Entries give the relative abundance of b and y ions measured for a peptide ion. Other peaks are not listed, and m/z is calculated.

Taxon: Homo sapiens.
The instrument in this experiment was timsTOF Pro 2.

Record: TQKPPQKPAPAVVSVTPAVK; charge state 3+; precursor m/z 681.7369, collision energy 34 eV
(246.181, 4119) = y2
(358.208, 4495) = b3
(414.271, 6050) = y4
(455.261, 2688) = b4
(515.319, 5000) = y5
(534.327, 8237) = y11^2+
(537.309, 9580) = b10^2+
(618.372, 5586) = y13^2+
(622.362, 2646) = b12^2+
(671.896, 4580) = b13^2+
(680.373, 4495) = b6
(682.419, 1555) = y14^2+
(701.419, 2898) = y7
(715.412, 462) = b14^2+
(800.488, 10000) = y8
(843.501, 4749) = y17^2+
(899.556, 3613) = y9
(907.549, 6260) = y18^2+
(949.049, 3823) = b19^2+
(970.593, 4202) = y10
(971.578, 3865) = y19^2+
(976.557, 3445) = b9
(1235.736, 4539) = y13

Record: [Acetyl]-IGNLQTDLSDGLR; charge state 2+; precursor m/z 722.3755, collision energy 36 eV
(213.123, 4104) = b2
(327.166, 10000) = b3
(345.224, 6865) = y3
(440.250, 5112) = b4
(460.251, 5112) = y4
(547.283, 5337) = y5
(568.309, 5410) = b5
(660.367, 4590) = y6
(775.394, 3508) = y7
(876.442, 3730) = y8
(897.468, 4329) = b8
(984.500, 4478) = b9
(1004.501, 3879) = y9
(1117.585, 3918) = y10

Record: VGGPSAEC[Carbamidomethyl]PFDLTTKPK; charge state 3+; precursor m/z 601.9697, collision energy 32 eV
(244.166, 5942) = y2
(311.171, 8154) = b4
(372.261, 399) = y3
(401.737, 5908) = y7^2+
(469.241, 6450) = b6
(473.308, 4819) = y4
(475.271, 3188) = y8^2+
(523.798, 7065) = y9^2+
(574.356, 5581) = y5
(598.283, 4238) = b7
(603.813, 7607) = y10^2+
(668.334, 3442) = y11^2+
(687.440, 7500) = y6
(703.853, 4709) = y12^2+
(747.369, 5762) = y13^2+
(758.314, 4456) = b8
(780.872, 5615) = b15^2+
(795.895, 10000) = y14^2+
(802.467, 5220) = y7
(824.406, 5000) = y15^2+
(852.917, 5000) = y16^2+
(949.535, 4204) = y8
(1046.588, 2971) = y9
(1206.619, 3623) = y10

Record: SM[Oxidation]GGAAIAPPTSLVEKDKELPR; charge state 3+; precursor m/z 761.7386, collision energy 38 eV
(235.075, 4719) = b2
(292.096, 7378) = b3
(349.118, 4685) = b4
(385.256, 3462) = y3
(420.155, 4336) = b5
(443.261, 5698) = y7^2+
(491.192, 3042) = b6
(604.276, 3323) = b7
(642.393, 3740) = y5
(675.313, 3916) = b8
(756.425, 5000) = y13^2+
(757.420, 3252) = y6
(763.898, 3428) = b16^2+
(772.366, 4336) = b9
(804.951, 10000) = y14^2+
(840.470, 4614) = y15^2+
(897.012, 6362) = y16^2+
(932.531, 3777) = y17^2+
(968.049, 4021) = y18^2+
(996.560, 4580) = y19^2+
(1014.558, 5664) = y8
(1025.071, 6016) = y20^2+
(1098.588, 2063) = y21^2+
(1113.626, 3428) = y9
(1226.710, 5034) = y10
(1313.742, 1643) = y11

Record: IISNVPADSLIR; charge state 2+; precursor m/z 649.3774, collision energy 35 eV
(227.175, 1254) = b2
(314.207, 1554) = b3
(428.250, 1337) = b4
(488.319, 1171) = y4
(527.319, 1327) = b5
(603.346, 777) = y5
(674.383, 1389) = y6
(771.436, 10000) = y7
(870.504, 1337) = y8
(984.547, 1886) = y9
(1071.579, 1897) = y10

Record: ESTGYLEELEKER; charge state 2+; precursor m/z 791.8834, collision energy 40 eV
(304.162, 1798) = y2
(375.151, 4211) = b4
(538.214, 5020) = b5
(561.299, 2018) = y4
(651.298, 4604) = b6
(674.383, 4780) = y5
(780.341, 2128) = b7
(803.426, 10000) = y6
(932.468, 1974) = y7
(1045.552, 2522) = y8
(1151.510, 2566) = b10
(1366.685, 614) = y11

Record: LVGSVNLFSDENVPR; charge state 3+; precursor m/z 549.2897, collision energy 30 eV
(272.172, 3469) = y2
(357.213, 5239) = b4
(371.240, 2279) = y3
(456.282, 5239) = b5
(485.283, 4524) = y4
(570.325, 2211) = b6
(614.326, 2585) = y5
(683.409, 6226) = b7
(729.353, 7754) = y6
(816.385, 10000) = y7
(963.453, 2007) = y8
(1076.537, 2347) = y9
(1161.579, 2380) = b11

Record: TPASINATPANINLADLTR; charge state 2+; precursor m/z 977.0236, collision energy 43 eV
(357.177, 6582) = b4
(470.261, 4714) = b5
(504.278, 7046) = y4
(575.315, 5132) = y5
(584.304, 1243) = b6
(655.341, 10000) = b7
(688.399, 5596) = y6
(756.389, 5391) = b8
(802.442, 4871) = y7
(853.441, 5337) = b9
(915.526, 7148) = y8
(924.479, 3213) = b10
(1029.569, 3679) = y9
(1038.521, 4146) = b11
(1151.605, 2280) = b12
(1197.659, 3679) = y11
(1298.706, 2539) = y12
(1369.743, 4146) = y13

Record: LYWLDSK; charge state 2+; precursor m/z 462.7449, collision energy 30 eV
(234.145, 986) = y2
(349.172, 5337) = y3
(462.256, 9194) = y4
(648.335, 10000) = y5
(811.398, 7983) = y6

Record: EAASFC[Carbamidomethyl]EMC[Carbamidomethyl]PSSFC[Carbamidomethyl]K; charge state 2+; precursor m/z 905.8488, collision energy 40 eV
(454.212, 6650) = y3
(725.329, 6699) = y6
(795.298, 3867) = b7
(885.359, 10000) = y7
(926.338, 7061) = b8
(1016.400, 9277) = y8
(1086.369, 6597) = b9
(1145.442, 5566) = y9
(1305.473, 5928) = y10
(1452.542, 4897) = y11

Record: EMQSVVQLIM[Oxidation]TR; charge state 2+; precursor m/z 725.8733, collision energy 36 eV
(423.202, 5229) = y3
(536.286, 6143) = y4
(649.370, 10000) = y5
(777.429, 4976) = y6
(802.376, 2996) = b7
(876.497, 7969) = y7
(975.566, 4163) = y8
(1062.598, 1827) = y9

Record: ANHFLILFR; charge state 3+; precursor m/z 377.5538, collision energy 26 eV
(323.146, 9570) = b3
(435.271, 10000) = y3
(470.215, 5542) = b4
(548.355, 9136) = y4
(583.299, 8130) = b5

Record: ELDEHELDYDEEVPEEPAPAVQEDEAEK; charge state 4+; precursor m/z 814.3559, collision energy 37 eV
(243.134, 5908) = b2
(476.235, 4336) = y4
(558.264, 10000) = y10^2+
(591.262, 4651) = y5
(694.778, 4302) = b11^2+
(720.305, 3323) = y6
(753.305, 4509) = b6
(759.299, 3428) = b12^2+
(819.878, 5698) = y15^2+
(848.363, 8774) = y7
(866.389, 6294) = b7
(981.416, 2866) = b8